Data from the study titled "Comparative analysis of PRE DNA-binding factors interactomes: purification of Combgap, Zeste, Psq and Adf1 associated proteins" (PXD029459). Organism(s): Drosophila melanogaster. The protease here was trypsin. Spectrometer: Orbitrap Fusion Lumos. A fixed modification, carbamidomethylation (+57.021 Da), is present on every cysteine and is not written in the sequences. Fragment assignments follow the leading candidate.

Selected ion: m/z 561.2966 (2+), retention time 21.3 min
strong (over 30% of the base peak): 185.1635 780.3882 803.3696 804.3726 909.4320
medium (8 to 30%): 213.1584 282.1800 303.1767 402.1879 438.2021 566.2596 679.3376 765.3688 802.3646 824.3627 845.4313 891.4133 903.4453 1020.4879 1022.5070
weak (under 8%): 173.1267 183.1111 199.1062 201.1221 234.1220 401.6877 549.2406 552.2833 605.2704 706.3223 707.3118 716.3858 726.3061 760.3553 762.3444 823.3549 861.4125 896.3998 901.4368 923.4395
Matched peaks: y4 (438.2021); y5 +Q (566.2596); y6 +I (679.3376); y7 +T (780.3882); y8 +E (909.4320); y9 +L (1022.5070); b2 +VL (213.1584); y5-NH3 (549.2406); y7-CH4SO (716.3858); y8-CH4SO (845.4313); y8-H2O (891.4133); b8-NH3 (901.4368); a2 (185.1635); prec-H2O 2+ (552.2833)
Rank 1: VLETIQSM(ox)GK
Estimated confidence: near certain
PTMs: oxidation on M8 | Molecular formula: C47H84N12O17S | Matched intensity: 43% | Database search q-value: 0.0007 | Source protein: 26S proteasome non-ATPase regulatory subunit 11 (Rpn6, Q7KLV9) | Position in protein: 400-409 | Order not shown by the fragments: S7-K10